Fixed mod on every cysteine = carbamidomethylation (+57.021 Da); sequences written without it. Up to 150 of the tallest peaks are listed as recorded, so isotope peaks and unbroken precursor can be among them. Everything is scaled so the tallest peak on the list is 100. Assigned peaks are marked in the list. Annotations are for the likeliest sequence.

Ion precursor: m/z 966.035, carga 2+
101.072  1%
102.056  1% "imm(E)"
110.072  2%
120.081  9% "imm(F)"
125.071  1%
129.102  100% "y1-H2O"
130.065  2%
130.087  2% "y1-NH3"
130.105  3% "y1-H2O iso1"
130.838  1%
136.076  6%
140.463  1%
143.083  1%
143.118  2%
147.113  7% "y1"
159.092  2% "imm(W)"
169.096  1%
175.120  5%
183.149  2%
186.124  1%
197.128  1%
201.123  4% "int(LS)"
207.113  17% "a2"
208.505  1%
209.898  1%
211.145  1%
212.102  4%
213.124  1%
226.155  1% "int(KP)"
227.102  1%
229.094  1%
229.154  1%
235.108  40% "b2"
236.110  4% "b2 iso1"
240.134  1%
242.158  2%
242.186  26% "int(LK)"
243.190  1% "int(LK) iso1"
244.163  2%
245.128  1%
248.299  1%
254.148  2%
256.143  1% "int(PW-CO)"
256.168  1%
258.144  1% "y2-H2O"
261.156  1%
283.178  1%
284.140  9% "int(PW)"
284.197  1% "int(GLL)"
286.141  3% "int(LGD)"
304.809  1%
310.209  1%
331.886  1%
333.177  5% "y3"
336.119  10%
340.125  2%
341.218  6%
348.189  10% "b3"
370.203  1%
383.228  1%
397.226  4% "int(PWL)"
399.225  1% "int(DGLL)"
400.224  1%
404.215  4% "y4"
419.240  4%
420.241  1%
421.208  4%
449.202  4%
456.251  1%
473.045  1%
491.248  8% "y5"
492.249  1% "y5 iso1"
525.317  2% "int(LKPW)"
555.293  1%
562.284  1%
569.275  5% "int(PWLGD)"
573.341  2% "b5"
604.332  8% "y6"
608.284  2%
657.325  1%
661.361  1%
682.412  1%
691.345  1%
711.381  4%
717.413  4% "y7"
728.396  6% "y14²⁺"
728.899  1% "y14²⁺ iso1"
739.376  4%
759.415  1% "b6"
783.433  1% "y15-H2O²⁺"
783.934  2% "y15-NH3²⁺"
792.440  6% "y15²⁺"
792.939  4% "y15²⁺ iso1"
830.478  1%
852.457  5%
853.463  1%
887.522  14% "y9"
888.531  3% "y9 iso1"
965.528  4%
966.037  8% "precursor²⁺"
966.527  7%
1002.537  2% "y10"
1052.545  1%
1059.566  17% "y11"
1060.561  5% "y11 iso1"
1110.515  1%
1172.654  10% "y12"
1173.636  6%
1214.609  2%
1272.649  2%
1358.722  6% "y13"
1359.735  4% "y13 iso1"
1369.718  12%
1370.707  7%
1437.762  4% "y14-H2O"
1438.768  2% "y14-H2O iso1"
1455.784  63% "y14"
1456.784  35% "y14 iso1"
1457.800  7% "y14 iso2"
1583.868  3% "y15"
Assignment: SFLKPWLGDGLLLSAGEK
Confidence: 0.99
Alternatives: none in contention
Modified residues: none; Chemical formula: C91H143N21O25; Intensity explained: 76%; Backbone bonds with an ion: 14 of 17; Order not shown by the fragments: S1-F2, G10-L11, G16-E17

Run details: The specimen is from Homo sapiens. Sample details: material: liver tissue; method: LC-MS/MS, Q Exactive HF. Peptide fragmentation: HCD.